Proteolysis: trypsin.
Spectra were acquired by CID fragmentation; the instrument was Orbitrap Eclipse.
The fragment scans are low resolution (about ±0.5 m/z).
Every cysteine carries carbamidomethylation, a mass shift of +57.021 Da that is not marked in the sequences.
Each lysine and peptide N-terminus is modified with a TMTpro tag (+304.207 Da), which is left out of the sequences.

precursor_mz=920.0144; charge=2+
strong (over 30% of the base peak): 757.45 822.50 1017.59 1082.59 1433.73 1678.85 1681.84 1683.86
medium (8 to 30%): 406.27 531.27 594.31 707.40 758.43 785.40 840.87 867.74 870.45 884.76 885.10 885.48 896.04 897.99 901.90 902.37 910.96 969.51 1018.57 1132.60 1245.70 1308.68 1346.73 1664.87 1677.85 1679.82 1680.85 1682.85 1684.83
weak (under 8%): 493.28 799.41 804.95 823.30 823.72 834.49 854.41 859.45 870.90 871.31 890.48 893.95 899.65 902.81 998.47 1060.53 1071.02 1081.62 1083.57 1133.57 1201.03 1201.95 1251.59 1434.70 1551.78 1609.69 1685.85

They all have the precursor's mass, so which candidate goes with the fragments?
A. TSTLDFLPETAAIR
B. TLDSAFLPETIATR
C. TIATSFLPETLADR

A = TSTLDFLPETAAIR. Matches (b and y ions) = 18 for A, 3 for B and 4 for C.

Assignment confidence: very high
Explained peaks: 1017.59 [y9] | 822.50 [b5] | 1082.59 [b7] | 757.45 [y7] | 1433.73 [y13] | 1132.60 [y10] | 969.51 [b6] | 910.96 [precursor-H2O 2+] | 531.27 [y5] | 1308.68 [b9] | 1018.57 [y9 iso1] | 1245.70 [y11] | 870.45 [y8] | 1346.73 [y12] | 707.40 [b4] | 1664.87 [b13] | 758.43 [y7 iso1] | 406.27 [b1] | 594.31 [b3] | 1551.78 [b12] | 1133.57 [y10 iso1] | 1083.57 [b7 iso1] | 1434.70 [y13 iso1] | 493.28 [b2]